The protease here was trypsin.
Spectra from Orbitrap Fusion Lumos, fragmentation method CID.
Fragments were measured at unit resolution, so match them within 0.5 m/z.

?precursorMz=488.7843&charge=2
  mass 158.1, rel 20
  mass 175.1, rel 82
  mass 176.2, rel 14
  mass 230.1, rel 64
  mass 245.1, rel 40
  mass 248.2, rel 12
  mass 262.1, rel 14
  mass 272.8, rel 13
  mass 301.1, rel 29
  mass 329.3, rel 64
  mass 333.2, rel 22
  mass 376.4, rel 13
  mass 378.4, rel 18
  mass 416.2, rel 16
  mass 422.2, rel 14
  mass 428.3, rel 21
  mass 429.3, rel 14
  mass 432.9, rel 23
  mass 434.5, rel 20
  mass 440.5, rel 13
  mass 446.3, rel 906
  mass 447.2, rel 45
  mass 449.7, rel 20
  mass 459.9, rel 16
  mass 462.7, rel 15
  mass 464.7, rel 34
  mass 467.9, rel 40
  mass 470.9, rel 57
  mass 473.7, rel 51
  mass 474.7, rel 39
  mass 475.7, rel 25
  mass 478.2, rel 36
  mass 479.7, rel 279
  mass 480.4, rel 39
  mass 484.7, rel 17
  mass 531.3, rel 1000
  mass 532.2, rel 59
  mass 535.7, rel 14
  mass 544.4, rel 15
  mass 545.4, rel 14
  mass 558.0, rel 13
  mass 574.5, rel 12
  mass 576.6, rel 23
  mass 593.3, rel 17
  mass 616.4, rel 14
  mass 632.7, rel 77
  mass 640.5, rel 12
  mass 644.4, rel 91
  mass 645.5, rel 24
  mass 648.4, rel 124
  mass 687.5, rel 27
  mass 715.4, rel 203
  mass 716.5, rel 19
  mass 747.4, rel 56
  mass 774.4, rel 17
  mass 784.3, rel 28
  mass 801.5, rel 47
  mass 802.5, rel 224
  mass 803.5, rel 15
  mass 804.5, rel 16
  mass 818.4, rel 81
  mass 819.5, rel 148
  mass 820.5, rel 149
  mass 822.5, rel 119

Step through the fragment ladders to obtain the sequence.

The neutral mass of the precursor (m/z 488.7843, 2+) is 975.554 Da.

y series, reading in from the C-terminus, initial value water plus a proton (19.018):
y1 175.1: +156.1 = R
y3 333.2: +158.1 = a gap (could be A + S, or G + T, in either order)
y4 446.3: +113.1 = L/I
y6 648.4: +202.1 = a gap (could be A + M, or D + S, or T + T, in either order)
The whole peptide (MH+) lies 328.2 above the last y ion, matching V with the terminal +229.16

From the N-terminus, the b series, with one proton (1.007) as its origin:
b1 329.3: +328.3 = V with the terminal +229.16
b3 531.3: +202.0 = a gap (could be A + M, or D + S, or T + T, in either order)
b4 644.4: +113.1 = L/I
b5 715.4: +71.0 = A
b6 802.5: +87.1 = S
Step from the last b ion to MH+ less water: 156.1 = R

What the steps support is [TMT6plex]-V<gap 202.0>LASR; they leave the rest open. Mass does not tell L from I, so L stands for either.

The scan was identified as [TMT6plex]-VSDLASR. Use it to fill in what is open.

202.0 Da is SD, whose residues add up to 202.059.
Its calculated mass is 975.555 Da, and the precursor gives 975.554.

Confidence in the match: 99%
Assigned peaks:
* 158.1 = y1-NH3
* 175.1 = y1
* 245.1 = y2-NH3
* 329.3 = b1
* 333.2 = y3
* 428.3 = y4-H2O
* 446.3 = y4
* 447.2 = y4 13C
* 479.7 = p-H2O++
* 531.3 = b3
* 532.2 = b3 13C
* 644.4 = b4
* 645.5 = b4 13C
* 648.4 = y6
* 687.5 = a5
* 715.4 = b5
* 716.5 = b5 13C
* 802.5 = b6
* 803.5 = b6 13C